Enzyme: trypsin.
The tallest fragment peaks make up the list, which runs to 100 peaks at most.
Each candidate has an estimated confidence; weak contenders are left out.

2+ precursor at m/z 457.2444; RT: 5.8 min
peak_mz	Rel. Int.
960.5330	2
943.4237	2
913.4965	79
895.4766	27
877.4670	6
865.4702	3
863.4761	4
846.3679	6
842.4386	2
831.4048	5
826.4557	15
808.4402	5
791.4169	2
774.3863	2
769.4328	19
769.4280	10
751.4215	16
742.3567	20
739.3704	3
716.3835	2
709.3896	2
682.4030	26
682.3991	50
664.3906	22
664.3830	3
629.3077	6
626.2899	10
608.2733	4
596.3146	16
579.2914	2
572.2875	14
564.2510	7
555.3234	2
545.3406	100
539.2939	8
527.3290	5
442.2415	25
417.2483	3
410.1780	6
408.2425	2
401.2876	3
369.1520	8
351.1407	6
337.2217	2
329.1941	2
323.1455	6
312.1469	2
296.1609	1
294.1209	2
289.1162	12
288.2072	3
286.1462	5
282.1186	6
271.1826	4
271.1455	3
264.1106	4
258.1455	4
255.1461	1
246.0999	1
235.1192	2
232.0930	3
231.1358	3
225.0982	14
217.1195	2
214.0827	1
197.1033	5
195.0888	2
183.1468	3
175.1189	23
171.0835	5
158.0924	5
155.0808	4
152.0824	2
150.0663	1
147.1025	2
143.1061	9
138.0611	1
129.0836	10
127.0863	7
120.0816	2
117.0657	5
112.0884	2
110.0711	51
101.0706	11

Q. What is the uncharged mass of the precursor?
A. M = (m/z − 1.00728) × 2 = 912.474 Da.

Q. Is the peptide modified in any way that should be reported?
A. No, none.

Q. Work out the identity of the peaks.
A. 175.1189 y1; 401.2876 y3; 545.3406 y5; 682.3991 y6; 769.4328 y7; 826.4557 y8; 232.0930 b3; 369.1520 b4; 626.2899 b7; 739.3704 b8; 158.0924 y1-NH3; 527.3290 y5-H2O; 664.3906 y6-H2O; 751.4215 y7-H2O; 808.4402 y8-H2O; 214.0827 b3-H2O; 351.1407 b4-H2O; 608.2733 b7-H2O; 117.0657 a2; 197.1033 SH-CO internal; 225.0982 SH internal; 258.1455 SGL internal; 264.1106 GSH-H2O internal; 282.1186 GSH internal; 110.0711 imm H; 112.0884 imm R-NH3

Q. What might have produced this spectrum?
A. SGSHSGLIR (99%)

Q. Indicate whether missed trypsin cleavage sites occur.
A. No missed cleavages.

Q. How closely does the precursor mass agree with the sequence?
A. theoretical_mz=457.2461; error=-3.8 ppm.

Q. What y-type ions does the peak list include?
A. y1, y3, y5, y6, y7 and y8.